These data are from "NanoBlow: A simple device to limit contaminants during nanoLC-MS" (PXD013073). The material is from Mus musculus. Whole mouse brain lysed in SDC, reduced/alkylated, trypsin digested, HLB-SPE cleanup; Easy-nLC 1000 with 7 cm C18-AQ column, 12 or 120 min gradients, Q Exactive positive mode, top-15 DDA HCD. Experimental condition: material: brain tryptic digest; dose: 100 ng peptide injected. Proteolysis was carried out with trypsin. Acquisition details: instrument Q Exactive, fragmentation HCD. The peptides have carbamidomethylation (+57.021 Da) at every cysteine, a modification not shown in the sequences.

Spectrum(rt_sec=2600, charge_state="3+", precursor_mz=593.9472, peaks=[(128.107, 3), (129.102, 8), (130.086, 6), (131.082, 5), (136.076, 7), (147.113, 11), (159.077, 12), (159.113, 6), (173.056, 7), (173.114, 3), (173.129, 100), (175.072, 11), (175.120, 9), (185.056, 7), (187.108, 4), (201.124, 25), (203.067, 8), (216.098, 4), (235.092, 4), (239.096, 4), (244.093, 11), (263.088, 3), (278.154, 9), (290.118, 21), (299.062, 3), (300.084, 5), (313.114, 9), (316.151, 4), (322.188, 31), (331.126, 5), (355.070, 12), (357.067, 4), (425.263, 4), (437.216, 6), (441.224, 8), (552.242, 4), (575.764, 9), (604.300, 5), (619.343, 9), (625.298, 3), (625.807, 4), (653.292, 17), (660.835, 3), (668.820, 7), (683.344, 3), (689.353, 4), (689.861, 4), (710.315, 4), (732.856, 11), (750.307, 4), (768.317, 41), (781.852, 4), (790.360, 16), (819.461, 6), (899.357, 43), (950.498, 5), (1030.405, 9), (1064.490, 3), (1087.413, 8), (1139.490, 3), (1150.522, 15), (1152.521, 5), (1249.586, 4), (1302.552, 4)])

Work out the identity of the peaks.
y1 +K (147.113), y2 +M (278.154), y3 +Y (441.224), y5 +EI (683.344), y9 (1150.522), y9^2+ (575.764), y10 +V (1249.586), y10^2+ (625.298), y11^2+ +S (668.820), y14^2+ +DGA (790.360), b2 +SL (201.124), b3 +D (316.151), y1-H2O (129.102), y1-NH3 (130.086), y14-NH3^2+ (781.852), a2 (173.129), internal GAS (216.098), internal DGA (244.093), internal SEN-H2O (313.114), internal SEN (331.126), Imm-Y (136.076)

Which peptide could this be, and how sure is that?
SLDGASVSENHEIYMK - 0.99
Likely interfering peptide: TGMMDTDDFR (2+, m/z 594.74): b2 (159.077), y1 (175.120), b3 (290.118), y2 (322.188), y3 (437.216), y4 (552.242), y5 (653.292), y6 (768.317), y7 (899.357), y8 (1030.405)